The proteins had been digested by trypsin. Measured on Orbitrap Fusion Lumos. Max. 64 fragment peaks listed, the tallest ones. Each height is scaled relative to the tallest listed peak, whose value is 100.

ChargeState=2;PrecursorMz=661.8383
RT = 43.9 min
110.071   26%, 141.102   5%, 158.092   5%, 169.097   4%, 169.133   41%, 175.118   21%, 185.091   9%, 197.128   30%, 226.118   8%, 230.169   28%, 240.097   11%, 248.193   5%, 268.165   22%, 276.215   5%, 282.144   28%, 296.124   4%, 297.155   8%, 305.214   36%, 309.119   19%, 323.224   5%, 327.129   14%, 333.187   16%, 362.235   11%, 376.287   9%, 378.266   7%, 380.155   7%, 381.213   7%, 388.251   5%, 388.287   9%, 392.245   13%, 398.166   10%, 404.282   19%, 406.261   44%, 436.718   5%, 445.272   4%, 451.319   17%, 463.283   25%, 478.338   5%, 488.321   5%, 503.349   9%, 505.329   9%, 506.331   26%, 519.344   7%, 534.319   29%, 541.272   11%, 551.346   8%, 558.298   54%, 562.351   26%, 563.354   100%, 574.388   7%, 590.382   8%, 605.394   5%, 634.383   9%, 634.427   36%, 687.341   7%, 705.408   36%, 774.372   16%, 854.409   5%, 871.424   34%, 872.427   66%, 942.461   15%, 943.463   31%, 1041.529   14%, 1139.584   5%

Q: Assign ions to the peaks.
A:
y1 +R: 175.118
y3 +AS: 333.187
y5 +PQ: 558.298
y6 +E: 687.341
y7 +S: 774.372
y8 +P: 871.424
y9 +A: 942.461
y10 +V: 1041.529
b2 +[Acetyl]-AA: 185.091
b3 +P: 282.144
b4 +V: 381.213
y1-NH3: 158.092
y5-NH3: 541.272
int(APV): 268.165
int(PQA): 297.155

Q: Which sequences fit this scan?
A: [Acetyl]-AAPVAPSEPQASR
Chance of being right: 99%